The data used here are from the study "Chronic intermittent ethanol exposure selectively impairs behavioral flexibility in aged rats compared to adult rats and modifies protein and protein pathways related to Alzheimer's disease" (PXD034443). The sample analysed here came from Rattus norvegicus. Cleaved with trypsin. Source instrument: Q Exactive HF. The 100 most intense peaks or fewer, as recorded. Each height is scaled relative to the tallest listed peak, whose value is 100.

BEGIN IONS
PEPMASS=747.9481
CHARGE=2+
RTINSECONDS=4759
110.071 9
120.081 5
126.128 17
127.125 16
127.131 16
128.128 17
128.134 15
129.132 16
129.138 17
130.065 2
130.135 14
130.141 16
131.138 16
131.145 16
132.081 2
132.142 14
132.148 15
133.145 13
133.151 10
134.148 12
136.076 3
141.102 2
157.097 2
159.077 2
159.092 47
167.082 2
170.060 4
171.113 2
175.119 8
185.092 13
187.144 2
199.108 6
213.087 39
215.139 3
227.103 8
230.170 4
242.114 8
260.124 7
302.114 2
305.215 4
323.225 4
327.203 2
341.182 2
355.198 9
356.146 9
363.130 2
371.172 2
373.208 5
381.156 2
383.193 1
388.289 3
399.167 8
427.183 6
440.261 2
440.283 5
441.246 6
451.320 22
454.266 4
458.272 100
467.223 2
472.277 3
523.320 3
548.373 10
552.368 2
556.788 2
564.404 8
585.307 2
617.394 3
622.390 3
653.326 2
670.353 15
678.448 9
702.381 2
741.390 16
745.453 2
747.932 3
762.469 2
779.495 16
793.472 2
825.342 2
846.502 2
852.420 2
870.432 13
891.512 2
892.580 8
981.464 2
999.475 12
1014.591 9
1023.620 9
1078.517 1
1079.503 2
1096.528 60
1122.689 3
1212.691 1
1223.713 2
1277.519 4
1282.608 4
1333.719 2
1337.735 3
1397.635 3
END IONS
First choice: SATIVMLTNLK[TMTpro]
Assignment confidence: 99%
Mods: a TMTpro tag on K11
Calculated mass: 1493.8812 Da
Explained intensity: 41%
Bonds covered: 9 of 10
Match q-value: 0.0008
Order not shown by the fragments: S1-A2
Assignments: 451.320 [y1], 126.128 [tag reporter], 128.128 [tag reporter], 129.138 [tag reporter], 127.125 [tag reporter], 779.495 [y4], 131.138 [tag reporter], 131.145 [tag reporter], 127.131 [tag reporter], 129.132 [tag reporter], 130.141 [tag reporter], 128.134 [tag reporter], 132.148 [tag reporter], 130.135 [tag reporter], 132.142 [tag reporter], 133.145 [tag reporter], 134.148 [tag reporter], 133.151 [tag reporter], 678.448 [y3], 355.198 [b4-H2O], 1023.620 [y6], 242.114 [b3-H2O], 892.580 [y5], 564.404 [y2], 260.124 [b3], 373.208 [b4], 305.215 [whole tag], 454.266 [b5-H2O], 1122.689 [y7], 472.277 [b5], 159.077 [b2], 585.307 [b6-H2O], 762.469 [y4-NH3]